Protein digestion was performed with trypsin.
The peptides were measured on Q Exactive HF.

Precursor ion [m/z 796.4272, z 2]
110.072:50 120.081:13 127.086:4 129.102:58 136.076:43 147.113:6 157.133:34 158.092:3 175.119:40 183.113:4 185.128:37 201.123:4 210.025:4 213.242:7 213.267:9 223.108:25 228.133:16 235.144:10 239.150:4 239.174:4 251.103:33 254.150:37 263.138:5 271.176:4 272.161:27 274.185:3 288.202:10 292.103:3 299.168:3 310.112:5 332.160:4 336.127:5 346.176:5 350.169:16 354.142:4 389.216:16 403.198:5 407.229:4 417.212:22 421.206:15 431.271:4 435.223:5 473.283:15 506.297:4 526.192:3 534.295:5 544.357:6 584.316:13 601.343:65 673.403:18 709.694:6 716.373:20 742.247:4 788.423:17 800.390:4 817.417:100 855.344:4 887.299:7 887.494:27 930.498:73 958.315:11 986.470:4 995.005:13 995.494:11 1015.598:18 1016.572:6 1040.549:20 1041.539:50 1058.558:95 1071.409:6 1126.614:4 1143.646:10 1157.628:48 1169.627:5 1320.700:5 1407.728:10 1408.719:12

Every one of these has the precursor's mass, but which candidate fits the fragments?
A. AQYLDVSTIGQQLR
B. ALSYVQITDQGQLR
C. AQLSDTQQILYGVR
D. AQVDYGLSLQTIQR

(B)

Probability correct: 99%
Explained peaks: y1 (175.12), y2 (288.20), y4 (473.28), y5 (601.34), y6 (716.37), y7 (817.42), y8 (930.50), y9 (1058.56), y10 (1157.63), y11 (1320.70), y12 (1407.73), b2 (185.13), b3 (272.16), b4 (435.22), b5 (534.30), y1-NH3 (158.09), y2-NH3 (271.18), y5-NH3 (584.32), y7-NH3 (800.39), y9-H2O (1040.55), y9-NH3 (1041.54), b3-H2O (254.15), b4-H2O (417.21), a2 (157.13), a4 (407.23), a5 (506.30), int LS-H2O (183.11), int LS (201.12), int SY-CO (223.11), int VQ (228.13), int YV-CO (235.14), int SY (251.10), int YV (263.14), int SYV-H2O (332.16), int SYV (350.17), Imm-Y (136.08)